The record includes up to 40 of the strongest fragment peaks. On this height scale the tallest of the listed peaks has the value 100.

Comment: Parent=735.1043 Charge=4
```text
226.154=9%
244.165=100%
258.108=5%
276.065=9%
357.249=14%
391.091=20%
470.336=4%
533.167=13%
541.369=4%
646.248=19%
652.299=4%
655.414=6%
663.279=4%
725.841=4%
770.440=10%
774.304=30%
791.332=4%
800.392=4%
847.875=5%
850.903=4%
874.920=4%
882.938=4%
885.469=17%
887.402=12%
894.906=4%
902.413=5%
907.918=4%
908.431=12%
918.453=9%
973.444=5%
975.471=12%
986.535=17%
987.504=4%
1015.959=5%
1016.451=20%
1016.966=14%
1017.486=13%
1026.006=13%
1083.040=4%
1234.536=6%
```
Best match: AADC[Carbamidomethyl]DLQITNAQTKEEYTDDNALIPK
Probability correct: 99%
Modifications: carbamidomethylation on C4 | Elemental formula: C123H197N33O48S | Organism: Homo sapiens | Residues the ladder does not order: A1-D3, C4-D5, Q12-E16, Y17-T18, P25-K26
Fragment assignments:
- 226.154: y2-H2O
- 244.165: y2
- 258.108: b3
- 276.065: internal-DC[Carbamidomethyl]
- 357.249: y3
- 391.091: internal-DC[Carbamidomethyl]D
- 470.336: y4
- 533.167: b5
- 541.369: y5
- 646.248: b6
- 655.414: y6
- 770.440: y7
- 774.304: b7
- 882.938: y15(2+)
- 885.469: y8
- 887.402: b8
- 894.906: b16(2+)
- 918.453: y16(2+)
- 975.471: y17(2+)
- 1017.486: y18-NH3(2+)
- 1026.006: y18(2+)
- 1234.536: b22(2+)

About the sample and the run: Sample organism: Homo sapiens. Conditions of this sample: strain: HEK293T; material: cells. Protease: trypsin. Fragmentation used: HCD.